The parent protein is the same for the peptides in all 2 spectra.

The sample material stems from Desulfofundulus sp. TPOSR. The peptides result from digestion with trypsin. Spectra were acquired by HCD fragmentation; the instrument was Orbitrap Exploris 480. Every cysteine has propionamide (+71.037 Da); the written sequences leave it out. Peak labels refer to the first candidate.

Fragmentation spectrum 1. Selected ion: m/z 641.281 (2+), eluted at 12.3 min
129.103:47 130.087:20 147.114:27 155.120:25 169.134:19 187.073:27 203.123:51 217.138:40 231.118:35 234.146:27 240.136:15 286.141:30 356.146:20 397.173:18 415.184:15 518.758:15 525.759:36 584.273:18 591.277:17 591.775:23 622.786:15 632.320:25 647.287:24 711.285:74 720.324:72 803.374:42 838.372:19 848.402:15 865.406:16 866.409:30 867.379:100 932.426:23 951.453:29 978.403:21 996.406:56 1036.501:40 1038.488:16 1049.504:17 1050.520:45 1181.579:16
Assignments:
147.114 y1 +K
711.285 y5
356.146 y5++
867.379 y7 +GV
187.073 b2 +AD
286.141 b3 +V
415.184 b4 +E
129.103 y1-H2O
130.087 y1-NH3
647.287 y5-CH4SO
803.374 y7-CH4SO
932.426 y8-CH4SO
978.403 y8-H2O
397.173 b4-H2O
Putative peptide: ADVEGVCNEM[Oxidation]K (secure)

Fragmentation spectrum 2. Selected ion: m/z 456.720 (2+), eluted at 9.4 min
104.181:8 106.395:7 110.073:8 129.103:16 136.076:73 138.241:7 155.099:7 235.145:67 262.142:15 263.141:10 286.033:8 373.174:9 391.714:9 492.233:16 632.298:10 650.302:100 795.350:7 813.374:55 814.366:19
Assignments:
262.142 y2 +DK
492.233 y4 +TE
650.302 y6 +GT
813.374 y7 +Y
263.141 b2 +VY
129.103 y1-H2O
373.174 y3-H2O
632.298 y6-H2O
795.350 y7-H2O
235.145 a2
136.076 immonium Y
Putative peptide: VYGTTEDK (secure)

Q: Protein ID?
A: sulfate adenylyltransferase (SAMN02745219_03055, A0A1M6L4S9, Desulfofundulus thermosubterraneus).

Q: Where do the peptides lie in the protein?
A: ADVEGVCNEMK (59-69), VYGTTEDK (129-136).

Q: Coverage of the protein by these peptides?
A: Covered: 19 of 420 residues = 5%.